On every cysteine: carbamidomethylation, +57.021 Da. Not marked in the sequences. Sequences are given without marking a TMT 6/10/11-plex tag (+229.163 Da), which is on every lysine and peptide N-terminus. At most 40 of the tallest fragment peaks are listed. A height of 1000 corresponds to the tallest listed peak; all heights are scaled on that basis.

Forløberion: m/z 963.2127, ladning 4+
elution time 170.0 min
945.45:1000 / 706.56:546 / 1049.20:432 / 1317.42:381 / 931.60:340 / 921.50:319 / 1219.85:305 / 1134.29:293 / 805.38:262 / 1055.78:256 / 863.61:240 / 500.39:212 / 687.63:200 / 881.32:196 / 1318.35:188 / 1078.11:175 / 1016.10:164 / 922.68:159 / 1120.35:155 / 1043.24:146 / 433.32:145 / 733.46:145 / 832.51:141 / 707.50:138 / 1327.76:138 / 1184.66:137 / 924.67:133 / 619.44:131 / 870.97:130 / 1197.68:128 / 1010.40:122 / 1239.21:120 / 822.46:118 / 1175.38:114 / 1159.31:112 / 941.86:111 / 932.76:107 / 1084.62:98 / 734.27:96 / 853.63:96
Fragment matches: 433.32 -> y2 +GK; 619.44 -> y3 +W; 706.56 -> y4 +S; 687.63 -> y10^2+; 924.67 -> y16^2+; 1055.78 -> y18^2+ +FD; 1219.85 -> y21^2+ +AQE; 1010.40 -> y26^3+; 822.46 -> b6; 921.50 -> b7 +V; 1084.62 -> b8 +Y; 1197.68 -> b9 +I; 1239.21 -> b22^2+; 1317.42 -> b23^2+ +R; 805.38 -> y5 or b6-NH3; 1120.35 -> y19^2+ or y8; 1175.38 -> b20^2+ or y20-H2O^2+; 707.50 -> y4 isotope; 922.68 -> b7 isotope
Candidate peptides:
1. N(deam)GADYAVYINTAQEFDGSDSGARPDEAVSWGK (0.85)
2. none of these (0.15)
Theoretical neutral mass: 3848.8171 Da; Precursor mass error: +1.2 ppm; Bond coverage: 12 of 31; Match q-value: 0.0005; From protein: Deoxyhypusine synthase (DHPS, P49366); Position in protein: 298-329

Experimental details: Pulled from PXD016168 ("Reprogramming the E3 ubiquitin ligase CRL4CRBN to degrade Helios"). Sample from Homo sapiens. Sample conditions: run type: fraction series; strain: Jurkat; material: cells; health: T-cell acute lymphoblastic leukemia cell line; time: 4 hours; tmt channels: vehicle (DMSO) x3, ALV1 1 µM, ALV2 1 µM; fraction: 15. Protein cleavage by trypsin. Fragmentation: CID; instrument: Orbitrap Fusion Lumos. Fragments were measured at unit resolution, so match them within 0.5 m/z.